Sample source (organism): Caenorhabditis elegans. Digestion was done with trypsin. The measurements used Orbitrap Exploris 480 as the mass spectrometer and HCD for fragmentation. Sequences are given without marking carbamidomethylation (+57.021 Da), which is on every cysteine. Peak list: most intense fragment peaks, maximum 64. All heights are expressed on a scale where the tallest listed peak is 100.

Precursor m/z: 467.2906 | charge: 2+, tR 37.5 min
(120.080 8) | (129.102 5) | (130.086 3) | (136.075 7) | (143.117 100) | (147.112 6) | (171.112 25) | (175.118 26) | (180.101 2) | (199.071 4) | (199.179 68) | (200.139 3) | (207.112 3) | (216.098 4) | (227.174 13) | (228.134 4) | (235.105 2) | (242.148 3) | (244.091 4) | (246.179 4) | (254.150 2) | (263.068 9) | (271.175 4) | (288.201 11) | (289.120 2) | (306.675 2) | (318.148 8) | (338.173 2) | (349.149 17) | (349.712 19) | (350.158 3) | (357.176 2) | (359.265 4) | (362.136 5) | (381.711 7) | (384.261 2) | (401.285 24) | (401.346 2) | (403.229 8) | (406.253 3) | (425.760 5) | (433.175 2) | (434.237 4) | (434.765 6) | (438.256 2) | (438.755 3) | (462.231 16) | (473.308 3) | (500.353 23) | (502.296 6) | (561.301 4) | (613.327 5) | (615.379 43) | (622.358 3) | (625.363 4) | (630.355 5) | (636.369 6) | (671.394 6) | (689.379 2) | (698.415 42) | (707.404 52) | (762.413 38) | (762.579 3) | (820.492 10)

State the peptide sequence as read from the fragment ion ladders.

The precursor's neutral mass is 932.567 Da, given m/z 467.2906 and charge 2+.

Beginning at water plus a proton (19.018), read the y ions from the C-terminus:
y1 147.112: +128.094 = K
y2 246.179: +99.067 = V
y3 359.265: +113.086 = L/I
y4 473.308: +114.043 = N
y5 636.369: +163.061 = Y
y6 707.404: +71.035 = A
y7 820.492: +113.088 = L/I
Gap between the last y ion and the whole peptide (MH+): 113.08 = L/I

Match: LIAYNLVK, calculated mass 932.570 Da. These steps cannot tell L from I.

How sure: 99%
Assigned peaks:
- y1-H2O, 129.102
- y1-NH3, 130.086
- immonium Y, 136.075
- y1, 147.112
- a2, 199.179
- b2, 227.174
- y2, 246.179
- internal-AYN, 349.149
- y3, 359.265
- internal-IAYN, 462.231
- y4, 473.308
- y5, 636.369
- y6, 707.404
- y7, 820.492